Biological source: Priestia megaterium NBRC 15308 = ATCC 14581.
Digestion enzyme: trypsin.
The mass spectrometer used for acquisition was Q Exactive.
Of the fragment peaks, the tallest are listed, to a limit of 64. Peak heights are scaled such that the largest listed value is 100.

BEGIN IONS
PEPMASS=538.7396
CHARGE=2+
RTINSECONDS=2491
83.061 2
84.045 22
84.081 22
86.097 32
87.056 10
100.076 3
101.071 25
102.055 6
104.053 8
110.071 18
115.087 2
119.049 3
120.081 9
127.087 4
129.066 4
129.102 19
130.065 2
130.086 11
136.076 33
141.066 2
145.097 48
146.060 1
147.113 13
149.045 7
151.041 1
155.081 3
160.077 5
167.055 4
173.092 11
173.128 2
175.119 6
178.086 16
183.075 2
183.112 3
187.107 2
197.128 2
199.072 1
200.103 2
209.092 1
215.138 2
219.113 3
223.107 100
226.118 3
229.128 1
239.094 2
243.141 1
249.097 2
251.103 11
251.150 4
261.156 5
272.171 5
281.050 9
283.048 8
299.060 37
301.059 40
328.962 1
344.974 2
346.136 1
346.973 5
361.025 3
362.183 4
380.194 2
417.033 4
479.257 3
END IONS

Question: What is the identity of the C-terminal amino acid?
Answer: That is lysine (K).

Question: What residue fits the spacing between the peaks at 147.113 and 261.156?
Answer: gap=114.043; residue=asparagine (N); residue mass=114.043

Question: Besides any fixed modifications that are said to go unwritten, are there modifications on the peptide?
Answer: No modification to report.

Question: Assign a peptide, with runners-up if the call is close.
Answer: SYMTDFANK - 98%

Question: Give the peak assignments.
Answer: 84.08 -> imm. K-NH3; 87.06 -> imm. N; 104.05 -> imm. M; 120.08 -> imm. F; 129.10 -> y1-H2O; 130.09 -> y1-NH3; 136.08 -> imm. Y; 147.11 -> y1; 223.11 -> a2; 251.10 -> b2; 261.16 -> y2; 479.26 -> y4

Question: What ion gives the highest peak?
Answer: The signal at m/z 223.107 is annotated a2: the first 2 residues (SY), charge 1+, minus CO.